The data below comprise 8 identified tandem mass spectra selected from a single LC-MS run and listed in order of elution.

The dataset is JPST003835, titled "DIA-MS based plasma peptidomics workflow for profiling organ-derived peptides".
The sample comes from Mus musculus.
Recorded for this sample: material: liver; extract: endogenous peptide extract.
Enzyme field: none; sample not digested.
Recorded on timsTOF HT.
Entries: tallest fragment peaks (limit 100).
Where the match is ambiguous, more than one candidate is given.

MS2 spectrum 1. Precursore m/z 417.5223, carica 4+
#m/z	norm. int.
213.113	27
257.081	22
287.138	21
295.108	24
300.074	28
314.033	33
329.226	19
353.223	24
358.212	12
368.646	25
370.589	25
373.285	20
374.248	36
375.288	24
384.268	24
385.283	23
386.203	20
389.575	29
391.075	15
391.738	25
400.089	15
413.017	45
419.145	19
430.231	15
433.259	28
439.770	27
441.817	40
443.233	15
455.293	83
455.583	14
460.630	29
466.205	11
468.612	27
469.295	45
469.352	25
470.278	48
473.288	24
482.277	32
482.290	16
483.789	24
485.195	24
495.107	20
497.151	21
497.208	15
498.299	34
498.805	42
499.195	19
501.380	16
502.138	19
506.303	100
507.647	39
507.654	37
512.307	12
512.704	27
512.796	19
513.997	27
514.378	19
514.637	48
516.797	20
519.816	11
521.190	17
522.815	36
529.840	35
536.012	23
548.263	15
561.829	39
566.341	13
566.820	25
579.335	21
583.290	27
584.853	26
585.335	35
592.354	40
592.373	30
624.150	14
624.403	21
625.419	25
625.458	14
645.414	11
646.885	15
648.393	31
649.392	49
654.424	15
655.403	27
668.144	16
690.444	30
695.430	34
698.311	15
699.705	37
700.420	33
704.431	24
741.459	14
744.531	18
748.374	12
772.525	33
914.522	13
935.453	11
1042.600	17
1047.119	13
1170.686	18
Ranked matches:
1. VRKLKFHEQKLLK [0.99]
Chemical formula: C78H135N23O17
Theoretical neutral mass: 1666.0406 Da
Mass error: +11.7 ppm
Taxon: Mus musculus
Residues whose order the peaks leave open: V1-K3
Marked peaks: {"373.285": "y3", "384.268": "b3", "413.017": "p-H2O^4", "455.293": "b7^2", "501.380": "y4", "507.654": "b12^3", "512.796": "y8-H2O^2", "519.816": "b8^2", "625.458": "b5", "695.430": "b11-H2O^2", "704.431": "b11^2", "741.459": "y6-NH3", "744.531": "a6", "772.525": "b6", "1042.600": "y8", "1170.686": "y9"}

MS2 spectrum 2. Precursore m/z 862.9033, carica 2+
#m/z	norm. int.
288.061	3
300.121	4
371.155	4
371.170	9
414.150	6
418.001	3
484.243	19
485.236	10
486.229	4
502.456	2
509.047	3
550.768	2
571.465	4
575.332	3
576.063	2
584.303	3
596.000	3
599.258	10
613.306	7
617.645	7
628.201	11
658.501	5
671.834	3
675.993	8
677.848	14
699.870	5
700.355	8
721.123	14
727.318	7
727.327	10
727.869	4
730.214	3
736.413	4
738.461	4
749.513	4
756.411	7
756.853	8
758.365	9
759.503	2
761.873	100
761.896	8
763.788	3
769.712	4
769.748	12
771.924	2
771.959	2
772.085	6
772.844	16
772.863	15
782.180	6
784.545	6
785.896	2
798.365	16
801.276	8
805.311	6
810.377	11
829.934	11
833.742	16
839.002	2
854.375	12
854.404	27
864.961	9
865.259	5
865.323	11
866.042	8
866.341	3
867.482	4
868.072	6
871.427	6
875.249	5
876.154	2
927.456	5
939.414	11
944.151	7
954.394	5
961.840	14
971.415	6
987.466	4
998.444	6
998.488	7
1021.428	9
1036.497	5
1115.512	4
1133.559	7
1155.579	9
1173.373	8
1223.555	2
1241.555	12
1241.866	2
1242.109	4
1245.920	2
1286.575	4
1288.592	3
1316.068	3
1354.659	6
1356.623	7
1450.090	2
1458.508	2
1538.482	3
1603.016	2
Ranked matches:
1. SDPALQDAGDTSKKEY [0.90]
Chemical formula: C72H113N19O30
Theoretical neutral mass: 1723.7901 Da
Mass error: +1.1 ppm
Taxon: Mus musculus
Residues whose order the peaks leave open: S1-D2, Q6-D7, G9-K13, K14-Y16
Marked peaks: {"300.121": "b3", "371.155": "b4", "484.243": "b5", "727.327": "b7", "761.873": "y14^2", "798.365": "b8", "810.377": "y15-H2O^2", "854.375": "p-NH3^2", "927.456": "y8", "998.488": "y9", "1223.555": "y11-H2O", "1241.555": "y11", "1286.575": "b13", "1354.659": "y12"}

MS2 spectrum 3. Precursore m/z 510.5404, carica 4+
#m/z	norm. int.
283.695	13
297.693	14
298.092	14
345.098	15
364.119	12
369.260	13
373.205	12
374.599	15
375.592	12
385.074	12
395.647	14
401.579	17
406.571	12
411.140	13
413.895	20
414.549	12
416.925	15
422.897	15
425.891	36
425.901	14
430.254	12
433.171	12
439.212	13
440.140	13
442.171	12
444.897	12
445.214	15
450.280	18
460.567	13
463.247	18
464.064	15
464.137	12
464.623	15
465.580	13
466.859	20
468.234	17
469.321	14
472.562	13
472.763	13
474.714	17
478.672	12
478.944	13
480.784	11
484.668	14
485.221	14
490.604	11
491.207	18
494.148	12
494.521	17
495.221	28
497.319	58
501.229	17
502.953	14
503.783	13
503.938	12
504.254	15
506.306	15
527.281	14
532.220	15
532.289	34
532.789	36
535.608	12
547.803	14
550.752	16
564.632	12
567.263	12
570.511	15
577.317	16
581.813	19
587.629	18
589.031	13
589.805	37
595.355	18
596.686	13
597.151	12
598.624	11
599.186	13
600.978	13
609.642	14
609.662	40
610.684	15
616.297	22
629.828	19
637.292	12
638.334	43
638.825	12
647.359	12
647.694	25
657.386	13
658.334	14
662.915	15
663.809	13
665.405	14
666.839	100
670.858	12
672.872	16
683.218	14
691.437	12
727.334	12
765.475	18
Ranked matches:
1. VIRQPLGPDGSQGFKQRR [0.99]
Chemical formula: C88H147N31O25
Theoretical neutral mass: 2038.1184 Da
Mass error: +6.9 ppm
Taxon: Mus musculus
Residues whose order the peaks leave open: S11-R18
Marked peaks: {"297.693": "b5^2", "369.260": "b3", "425.891": "y11^3", "444.897": "y12^3", "469.321": "a4", "497.319": "b4", "503.783": "y8^2", "532.289": "y9^2", "532.789": "y9^2+i", "589.805": "y10^2", "609.662": "y16^3", "629.828": "y11-NH3^2", "638.334": "y11^2", "647.359": "y17^3", "647.694": "y17^3+i", "658.334": "y12-NH3^2", "666.839": "y12^2"}

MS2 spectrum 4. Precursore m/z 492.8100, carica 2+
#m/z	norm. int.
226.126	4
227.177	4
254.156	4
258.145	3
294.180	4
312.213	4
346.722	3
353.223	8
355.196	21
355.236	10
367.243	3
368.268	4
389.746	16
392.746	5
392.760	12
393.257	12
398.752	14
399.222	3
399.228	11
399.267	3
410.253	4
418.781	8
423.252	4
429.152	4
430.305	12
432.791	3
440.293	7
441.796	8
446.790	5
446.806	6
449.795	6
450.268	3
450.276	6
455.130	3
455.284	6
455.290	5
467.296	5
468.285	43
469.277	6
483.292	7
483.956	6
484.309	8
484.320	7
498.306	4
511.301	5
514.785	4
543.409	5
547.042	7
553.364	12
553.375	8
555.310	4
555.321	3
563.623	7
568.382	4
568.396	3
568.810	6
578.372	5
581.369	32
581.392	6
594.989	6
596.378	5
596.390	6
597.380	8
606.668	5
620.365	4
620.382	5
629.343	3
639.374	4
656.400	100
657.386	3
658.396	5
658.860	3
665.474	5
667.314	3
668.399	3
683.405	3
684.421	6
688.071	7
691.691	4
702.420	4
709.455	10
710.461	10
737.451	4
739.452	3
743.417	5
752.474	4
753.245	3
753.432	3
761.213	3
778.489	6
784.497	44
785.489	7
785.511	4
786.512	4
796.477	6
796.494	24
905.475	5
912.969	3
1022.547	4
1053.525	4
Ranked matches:
1. SLKPEKLLG [0.99]
Chemical formula: C45H81N11O13
Theoretical neutral mass: 983.6015 Da
Mass error: +4.0 ppm
Taxon: Mus musculus
Residues whose order the peaks leave open: S1-L2, P4-E5
Marked peaks: {"355.196": "KPE internal", "389.746": "b7-H2O^2", "392.746": "y7^2", "398.752": "b7^2", "430.305": "y4", "440.293": "y8-H2O^2", "455.290": "b8^2", "468.285": "LKPE internal", "483.292": "KPEK internal", "555.310": "b5", "581.369": "PEKLL internal", "639.374": "y6-NH3", "656.400": "y6", "683.405": "b6", "778.489": "b7-H2O", "784.497": "y7", "796.494": "b7"}

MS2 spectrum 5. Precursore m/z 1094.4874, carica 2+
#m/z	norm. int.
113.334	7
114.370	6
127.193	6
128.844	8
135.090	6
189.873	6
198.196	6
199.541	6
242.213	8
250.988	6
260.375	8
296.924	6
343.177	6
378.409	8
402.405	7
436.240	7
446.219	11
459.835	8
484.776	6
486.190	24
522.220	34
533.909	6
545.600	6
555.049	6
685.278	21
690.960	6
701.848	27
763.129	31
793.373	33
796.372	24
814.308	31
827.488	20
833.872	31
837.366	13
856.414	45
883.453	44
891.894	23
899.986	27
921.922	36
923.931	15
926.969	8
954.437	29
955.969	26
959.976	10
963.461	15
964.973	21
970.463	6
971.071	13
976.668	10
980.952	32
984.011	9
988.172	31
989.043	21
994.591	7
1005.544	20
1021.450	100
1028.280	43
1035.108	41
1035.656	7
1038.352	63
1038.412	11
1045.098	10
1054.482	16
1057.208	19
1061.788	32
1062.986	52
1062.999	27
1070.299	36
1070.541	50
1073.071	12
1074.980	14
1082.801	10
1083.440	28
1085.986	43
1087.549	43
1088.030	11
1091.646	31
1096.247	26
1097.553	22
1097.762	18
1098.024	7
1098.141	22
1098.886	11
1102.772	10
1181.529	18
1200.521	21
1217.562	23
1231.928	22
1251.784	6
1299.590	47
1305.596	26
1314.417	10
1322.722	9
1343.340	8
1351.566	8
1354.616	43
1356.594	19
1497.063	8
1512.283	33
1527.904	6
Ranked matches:
1. [Acetyl]-GEDAAQAEKFQHPNTDM[Oxidation]LQ [0.90]
Chemical formula: C91H138N26O35S
Theoretical neutral mass: 2186.9539 Da
Mass error: +2.9 ppm
Taxon: Mus musculus
Residues whose order the peaks leave open: G1-A5, Q6-A7, K9-Q11, P13-T15, D16-L18
Marked peaks: {"486.190": "b5", "522.220": "y4", "685.278": "b7", "814.308": "b8", "833.872": "b15^2", "1021.450": "b18^2", "1085.986": "p-NH3^2", "1200.521": "b11-NH3", "1217.562": "b11", "1354.616": "b12"}

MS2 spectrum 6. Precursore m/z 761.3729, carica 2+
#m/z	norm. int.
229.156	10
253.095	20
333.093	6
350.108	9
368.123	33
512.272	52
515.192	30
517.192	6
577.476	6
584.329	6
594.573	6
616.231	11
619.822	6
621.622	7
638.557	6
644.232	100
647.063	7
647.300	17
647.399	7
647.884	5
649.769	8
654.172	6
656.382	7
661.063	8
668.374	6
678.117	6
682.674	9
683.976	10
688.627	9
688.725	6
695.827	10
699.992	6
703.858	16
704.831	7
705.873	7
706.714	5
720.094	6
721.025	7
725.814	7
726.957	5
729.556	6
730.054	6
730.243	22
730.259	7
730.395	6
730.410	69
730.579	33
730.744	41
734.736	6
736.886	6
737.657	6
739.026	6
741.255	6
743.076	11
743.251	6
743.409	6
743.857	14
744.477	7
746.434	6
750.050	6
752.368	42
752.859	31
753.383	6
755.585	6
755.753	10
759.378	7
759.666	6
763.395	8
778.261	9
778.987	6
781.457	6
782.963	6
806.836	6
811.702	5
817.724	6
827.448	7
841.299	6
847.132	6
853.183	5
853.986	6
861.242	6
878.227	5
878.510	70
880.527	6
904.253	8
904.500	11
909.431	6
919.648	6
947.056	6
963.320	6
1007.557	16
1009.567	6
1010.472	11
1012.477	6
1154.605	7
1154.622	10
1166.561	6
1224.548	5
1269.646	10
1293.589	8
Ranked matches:
1. DHDFEPLRPGEPI [0.99]
Chemical formula: C68H100N18O22
Theoretical neutral mass: 1520.7260 Da
Mass error: +3.5 ppm
Taxon: Mus musculus
Residues whose order the peaks leave open: P9-E11
Marked peaks: {"229.156": "y2", "253.095": "b2", "350.108": "b3-H2O", "368.123": "b3", "512.272": "y5", "515.192": "b4", "644.232": "b5", "647.300": "b11^2", "668.374": "y6", "695.827": "b12^2", "703.858": "y12^2", "752.368": "p-H2O^2", "752.859": "p-NH3^2", "781.457": "y7", "878.510": "y8", "1007.557": "y9", "1010.472": "b8", "1154.622": "y10", "1269.646": "y11", "1293.589": "b11"}

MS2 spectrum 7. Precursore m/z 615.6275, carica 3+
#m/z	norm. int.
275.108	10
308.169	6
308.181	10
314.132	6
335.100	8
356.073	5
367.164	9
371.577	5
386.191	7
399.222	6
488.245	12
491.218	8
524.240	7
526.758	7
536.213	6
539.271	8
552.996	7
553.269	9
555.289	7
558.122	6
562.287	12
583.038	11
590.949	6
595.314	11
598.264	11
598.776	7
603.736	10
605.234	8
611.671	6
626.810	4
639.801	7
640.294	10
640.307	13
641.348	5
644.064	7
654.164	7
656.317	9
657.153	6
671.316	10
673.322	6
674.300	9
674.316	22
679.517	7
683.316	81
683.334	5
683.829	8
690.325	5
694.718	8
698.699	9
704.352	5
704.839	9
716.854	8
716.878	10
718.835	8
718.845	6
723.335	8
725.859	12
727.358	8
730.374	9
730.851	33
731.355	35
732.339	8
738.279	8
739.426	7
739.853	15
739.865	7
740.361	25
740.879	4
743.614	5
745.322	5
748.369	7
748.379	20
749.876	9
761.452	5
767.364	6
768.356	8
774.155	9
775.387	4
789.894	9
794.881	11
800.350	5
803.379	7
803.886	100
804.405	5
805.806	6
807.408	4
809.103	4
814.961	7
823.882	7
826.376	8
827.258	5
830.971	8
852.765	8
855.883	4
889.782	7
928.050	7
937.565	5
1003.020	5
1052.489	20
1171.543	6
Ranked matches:
1. VAHFTFHPDPESLQYG [0.90]
Chemical formula: C86H117N21O25
Theoretical neutral mass: 1843.8529 Da
Mass error: +4.2 ppm
Taxon: Mus musculus
Residues whose order the peaks leave open: V1-H3, F4-D9, P10-E11, Y15-G16
Marked peaks: {"308.169": "b3", "314.132": "PES internal", "367.164": "y3", "526.758": "b9^2", "639.801": "b11^2", "674.316": "b12-H2O^2", "683.316": "b12^2", "730.851": "b13-H2O^2", "731.355": "b13-H2O^2+i", "739.853": "b13^2", "740.361": "b13^2+i", "794.881": "b14-H2O^2", "803.886": "b14^2", "1052.489": "b9"}

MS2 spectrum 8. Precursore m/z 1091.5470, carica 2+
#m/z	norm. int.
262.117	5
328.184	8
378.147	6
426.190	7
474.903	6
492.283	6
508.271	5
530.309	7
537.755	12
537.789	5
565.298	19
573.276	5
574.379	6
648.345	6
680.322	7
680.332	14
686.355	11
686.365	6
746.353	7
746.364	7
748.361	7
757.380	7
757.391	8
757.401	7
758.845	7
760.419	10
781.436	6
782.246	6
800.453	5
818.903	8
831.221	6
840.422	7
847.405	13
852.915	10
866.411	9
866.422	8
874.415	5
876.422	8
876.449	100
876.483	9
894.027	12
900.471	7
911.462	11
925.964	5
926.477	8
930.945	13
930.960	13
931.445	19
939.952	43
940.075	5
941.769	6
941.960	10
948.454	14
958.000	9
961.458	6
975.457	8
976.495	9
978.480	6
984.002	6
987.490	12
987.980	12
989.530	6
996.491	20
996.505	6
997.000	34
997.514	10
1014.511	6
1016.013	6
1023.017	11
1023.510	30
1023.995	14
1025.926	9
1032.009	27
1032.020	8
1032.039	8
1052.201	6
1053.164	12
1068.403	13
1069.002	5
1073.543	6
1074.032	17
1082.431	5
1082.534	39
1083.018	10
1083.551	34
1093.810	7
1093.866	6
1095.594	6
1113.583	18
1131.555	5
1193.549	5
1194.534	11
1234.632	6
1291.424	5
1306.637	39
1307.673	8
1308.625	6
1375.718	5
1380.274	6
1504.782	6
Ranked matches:
1. LSNRSGMTTGSTLPVDGGFLAT [0.99]
Chemical formula: C92H152N26O33S
Theoretical neutral mass: 2181.0736 Da
Mass error: +2.7 ppm
Taxon: Mus musculus
Residues whose order the peaks leave open: L1-M7, G10-T12, P14-V15
Marked peaks: {"262.117": "GGF internal", "508.271": "y5", "537.755": "b11-H2O^2", "565.298": "y6", "680.322": "y7", "746.364": "b7", "847.405": "b8", "866.422": "b18^2", "876.449": "y9", "925.964": "y19-NH3^2", "930.945": "b19-H2O^2", "931.445": "b19-H2O^2+i", "939.952": "b19^2", "948.454": "b9", "987.490": "b20-H2O^2", "987.980": "b20-NH3^2", "989.530": "y10", "996.491": "b20^2", "997.000": "b20^2+i", "1023.017": "b21-H2O^2", "1023.510": "b21-NH3^2", "1032.020": "b21^2", "1082.534": "p-H2O^2", "1083.018": "p-NH3^2", "1193.549": "b12", "1234.632": "y13", "1306.637": "b13"}